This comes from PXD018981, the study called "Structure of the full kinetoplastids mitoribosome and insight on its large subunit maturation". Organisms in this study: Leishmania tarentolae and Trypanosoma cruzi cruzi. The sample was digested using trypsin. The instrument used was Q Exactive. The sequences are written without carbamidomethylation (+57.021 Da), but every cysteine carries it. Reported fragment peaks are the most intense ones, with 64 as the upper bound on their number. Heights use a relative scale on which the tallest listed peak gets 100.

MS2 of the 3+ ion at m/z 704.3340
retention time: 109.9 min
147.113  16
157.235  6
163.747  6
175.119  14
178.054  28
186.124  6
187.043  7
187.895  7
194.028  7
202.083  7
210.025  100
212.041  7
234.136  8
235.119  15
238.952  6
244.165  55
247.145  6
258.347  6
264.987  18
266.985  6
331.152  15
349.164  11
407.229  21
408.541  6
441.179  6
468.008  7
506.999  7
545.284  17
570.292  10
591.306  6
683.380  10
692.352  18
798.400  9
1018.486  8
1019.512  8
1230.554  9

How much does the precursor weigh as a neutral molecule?
The neutral mass is 2109.980 Da, from (m/z − 1.00728) × 3.

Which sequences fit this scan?
HPNPVFTANDGYDLYYPK (confidence 0.99)

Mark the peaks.
147.113: y1
235.119: b2
244.165: y2
247.145: int VF
331.152: b3-H2O
349.164: b3
407.229: y3
545.284: b5
570.292: y4
683.380: y5
692.352: b6
798.400: y6
1018.486: y8

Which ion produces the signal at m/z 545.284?
The ion observed at m/z 545.284 is b5. It represents the first 5 residues (HPNPV), charge 1+.

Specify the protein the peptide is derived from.
Large ribosomal subunit protein bL21m (LtaPh_1407700, A0A640KH80, Leishmania tarentolae), residues 147 to 164.